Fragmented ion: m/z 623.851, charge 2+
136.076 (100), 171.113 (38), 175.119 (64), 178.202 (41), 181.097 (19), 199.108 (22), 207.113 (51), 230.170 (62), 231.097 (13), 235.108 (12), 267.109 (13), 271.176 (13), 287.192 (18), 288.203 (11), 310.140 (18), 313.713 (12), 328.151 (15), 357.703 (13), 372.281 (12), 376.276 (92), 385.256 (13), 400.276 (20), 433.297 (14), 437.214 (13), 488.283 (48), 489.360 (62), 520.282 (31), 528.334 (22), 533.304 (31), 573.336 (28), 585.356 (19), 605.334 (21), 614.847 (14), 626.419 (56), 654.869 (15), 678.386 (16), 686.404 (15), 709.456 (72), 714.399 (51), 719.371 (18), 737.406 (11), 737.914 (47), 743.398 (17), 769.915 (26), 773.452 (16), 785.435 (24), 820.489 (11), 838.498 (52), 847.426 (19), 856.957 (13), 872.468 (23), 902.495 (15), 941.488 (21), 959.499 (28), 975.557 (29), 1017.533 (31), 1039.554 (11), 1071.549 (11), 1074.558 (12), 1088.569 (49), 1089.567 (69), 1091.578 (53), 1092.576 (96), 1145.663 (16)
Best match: (+229.16)-GLQGEASSLR
Probability correct: 99%
Runners-up: none close
Modifications: a TMT 6/10/11-plex tag on the N-terminus
Elemental formula: C49[13C]4H92N15[15N]O18
Monoisotopic mass: 1245.6880 Da
Intensity explained: 25%
Cleavages seen: 9 of 9
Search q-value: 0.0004
Protein: Hexokinase-3 (Hk3, Q3TRM8)
Species: Mus musculus
Neutral mass: 1245.687 Da
Peak identities: [(175.119, "y1"), (230.170, "intact tag"), (271.176, "y2-NH3"), (287.192, "b1"), (288.203, "y2"), (372.281, "a2"), (400.276, "b2"), (528.334, "b3"), (533.304, "y5"), (585.356, "b4"), (614.847, "p-H2O(2+)"), (686.404, "a5"), (714.399, "b5"), (719.371, "y7"), (785.435, "b6"), (847.426, "y8"), (872.468, "b7"), (941.488, "b8-H2O"), (959.499, "b8")]

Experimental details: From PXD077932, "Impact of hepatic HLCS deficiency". Derived from Mus musculus. Sample details: run type: fraction series; material: liver; genotype: Hlcs floxed; time: 24 h fasted; tmt mix: eGFP-injected control and iCre-injected Hlcs liver knockout; fraction: 21. The enzyme used for digestion was trypsin. Spectra from Orbitrap Fusion Lumos, fragmentation method HCD.